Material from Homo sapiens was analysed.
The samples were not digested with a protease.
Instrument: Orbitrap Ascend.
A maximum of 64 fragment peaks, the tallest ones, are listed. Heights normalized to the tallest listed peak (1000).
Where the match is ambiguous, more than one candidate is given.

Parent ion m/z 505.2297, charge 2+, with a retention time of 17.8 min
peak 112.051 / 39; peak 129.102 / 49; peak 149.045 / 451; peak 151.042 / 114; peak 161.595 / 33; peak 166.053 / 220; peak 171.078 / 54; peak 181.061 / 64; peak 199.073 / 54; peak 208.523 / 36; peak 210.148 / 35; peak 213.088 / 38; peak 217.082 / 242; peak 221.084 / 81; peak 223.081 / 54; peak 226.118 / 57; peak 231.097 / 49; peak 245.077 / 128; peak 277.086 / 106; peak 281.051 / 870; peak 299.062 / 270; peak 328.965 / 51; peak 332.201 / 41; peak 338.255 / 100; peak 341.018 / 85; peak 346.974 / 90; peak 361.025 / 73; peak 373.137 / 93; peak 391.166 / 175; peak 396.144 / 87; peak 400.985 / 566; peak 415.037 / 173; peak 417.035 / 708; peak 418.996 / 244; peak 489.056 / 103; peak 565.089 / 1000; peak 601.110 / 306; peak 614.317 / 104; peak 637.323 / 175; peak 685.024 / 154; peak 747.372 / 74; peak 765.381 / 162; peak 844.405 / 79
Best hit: DEQKITEM[Oxidation], 0.99
Mods: oxidation on M8; Precursor mass error: +1.5 ppm; From protein: Lipopolysaccharide-responsive and beige-like anchor protein (LRBA, P50851); Order not fixed by the main ion series: D1-E2, K4-I5, T6-E7
Peak annotations: 166.053 y(1), 217.082 a(2), 231.097 y(2)-CH4SO, 245.077 b(2), 277.086 y(2)-H2O, 373.137 b(3), 396.144 y(3), 614.317 b(5), 637.323 y(5), 747.372 y(6)-H2O, 765.381 y(6), 844.405 b(7)